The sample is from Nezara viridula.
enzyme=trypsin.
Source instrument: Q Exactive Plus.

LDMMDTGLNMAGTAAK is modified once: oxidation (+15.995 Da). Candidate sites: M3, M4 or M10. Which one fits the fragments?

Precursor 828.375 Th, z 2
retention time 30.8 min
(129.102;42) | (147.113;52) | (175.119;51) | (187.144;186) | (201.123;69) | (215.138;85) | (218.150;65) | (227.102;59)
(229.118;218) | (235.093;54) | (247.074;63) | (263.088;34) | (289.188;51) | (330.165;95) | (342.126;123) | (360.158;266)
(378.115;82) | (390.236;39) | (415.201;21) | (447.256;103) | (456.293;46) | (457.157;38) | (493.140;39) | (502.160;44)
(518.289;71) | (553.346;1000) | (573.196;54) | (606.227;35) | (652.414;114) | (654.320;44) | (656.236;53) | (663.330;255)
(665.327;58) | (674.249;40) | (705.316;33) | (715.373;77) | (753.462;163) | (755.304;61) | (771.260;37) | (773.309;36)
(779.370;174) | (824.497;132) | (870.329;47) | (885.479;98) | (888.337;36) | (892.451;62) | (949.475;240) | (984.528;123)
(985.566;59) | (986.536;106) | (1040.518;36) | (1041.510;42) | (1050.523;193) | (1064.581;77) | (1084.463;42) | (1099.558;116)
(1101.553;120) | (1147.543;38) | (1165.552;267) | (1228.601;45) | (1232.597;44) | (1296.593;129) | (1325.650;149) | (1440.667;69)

Take y(10) at 949.475, y(11) at 1050.523 and y(12) at 1165.552: this evidence fits M10 and not M4. Modification at M10 explains b(3) at 360.158, y(10) at 949.475 and y(12) at 1165.552; modification at M3 does not. Modified at M10: LDMMDTGLNM(+15.99)AGTAAK.

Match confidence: almost certain, 99%
Fragment annotation: 129.102 y(1)-H2O, 147.113 y(1), 201.123 a(2), 218.150 y(2), 229.118 b(2), 289.188 y(3), 360.158 b(3), 378.115 internal-DMM, 390.236 y(4), 447.256 y(5), 493.140 internal-DMMD, 518.289 y(6), 606.227 b(5), 665.327 y(7), 705.316 y(14)-H2O^2, 715.373 y(8)-CH4SO, 779.370 y(8), 885.479 y(10)-CH4SO, 892.451 y(9), 949.475 y(10), 1050.523 y(11), 1101.553 y(12)-CH4SO, 1147.543 y(12)-H2O, 1165.552 y(12), 1232.597 y(13)-CH4SO, 1296.593 y(13)